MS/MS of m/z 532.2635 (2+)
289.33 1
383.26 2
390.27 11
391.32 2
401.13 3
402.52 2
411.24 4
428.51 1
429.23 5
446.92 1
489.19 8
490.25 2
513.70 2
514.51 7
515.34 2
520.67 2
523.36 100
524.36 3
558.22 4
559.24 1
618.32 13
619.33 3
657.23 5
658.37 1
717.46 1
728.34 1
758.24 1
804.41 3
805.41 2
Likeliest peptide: QMSVEVTNR [firm]
Modified residues: none
Calculated monoisotopic mass: 1062.5128 Da
Intensity explained: 82%
Bonds covered: 4 of 8
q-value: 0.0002
What each peak is:
  523.36 p-H2O++
  618.32 y5
  390.27 y3
  489.19 y4
  657.23 b6-NH3
  429.23 b4-NH3
  558.22 b5-NH3
  804.41 y7
  619.33 y5 M+1
  391.32 y3 M+1
  805.41 y7 M+1
  490.25 y4 M+1
  559.24 b5-NH3 M+1
  658.37 b6-NH3 M+1

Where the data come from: The study covers Bathymodiolus thermophilus and Bathymodiolus azoricus. Recorded for this sample: material: gill tissue. Peptides were produced with trypsin as the protease. The fragment scans are low resolution (about ±0.5 m/z).